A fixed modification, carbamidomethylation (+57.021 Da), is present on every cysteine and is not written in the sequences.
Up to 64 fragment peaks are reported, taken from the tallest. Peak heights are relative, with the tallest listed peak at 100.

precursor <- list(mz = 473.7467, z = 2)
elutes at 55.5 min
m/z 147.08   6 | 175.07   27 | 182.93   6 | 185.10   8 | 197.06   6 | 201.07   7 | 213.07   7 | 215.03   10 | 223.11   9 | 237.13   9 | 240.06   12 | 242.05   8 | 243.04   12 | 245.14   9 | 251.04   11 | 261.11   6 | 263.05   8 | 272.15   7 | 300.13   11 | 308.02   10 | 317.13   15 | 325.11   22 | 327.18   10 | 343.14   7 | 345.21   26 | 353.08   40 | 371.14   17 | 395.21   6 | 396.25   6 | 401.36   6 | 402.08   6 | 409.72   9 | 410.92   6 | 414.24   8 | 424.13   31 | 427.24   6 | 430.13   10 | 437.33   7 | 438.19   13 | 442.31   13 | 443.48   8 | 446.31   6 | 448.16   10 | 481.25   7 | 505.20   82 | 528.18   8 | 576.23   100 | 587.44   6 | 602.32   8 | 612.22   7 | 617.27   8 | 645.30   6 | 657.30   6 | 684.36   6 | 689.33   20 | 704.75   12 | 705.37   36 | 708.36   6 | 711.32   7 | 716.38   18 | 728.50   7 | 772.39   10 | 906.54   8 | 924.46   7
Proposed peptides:
1) AGLEACGIR [99%]
PTMs: only the fixed ones
Molecular formula: C38H67N13O13S
Error: +9.1 ppm
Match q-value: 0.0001
Peak annotations: {"y1": 175.07, "y3": 345.21, "y4": 505.20, "y5": 576.23, "y6": 705.37, "y7²⁺": 409.72, "y8²⁺": 438.19, "b3": 242.05, "b4": 371.14, "b5": 442.31, "b6": 602.32, "b8": 772.39, "y3-H2O": 327.18, "b5-H2O": 424.13, "a4": 343.14, "a5": 414.24, "y6²⁺ or b4-H2O": 353.08}

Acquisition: Derived from Leishmania donovani. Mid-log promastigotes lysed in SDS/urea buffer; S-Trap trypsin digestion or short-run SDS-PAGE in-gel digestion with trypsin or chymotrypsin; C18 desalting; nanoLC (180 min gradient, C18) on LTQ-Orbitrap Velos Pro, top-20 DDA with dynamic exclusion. Recorded for this sample: strain: HU3; material: promastigote cells; time: mid-logarithmic growth phase; medium: RPMI with 10% fetal bovine serum and hemin. The enzyme used for digestion was trypsin. The instrument was LTQ Orbitrap Velos. Fragment masses are of low resolution, good to about 0.5 m/z.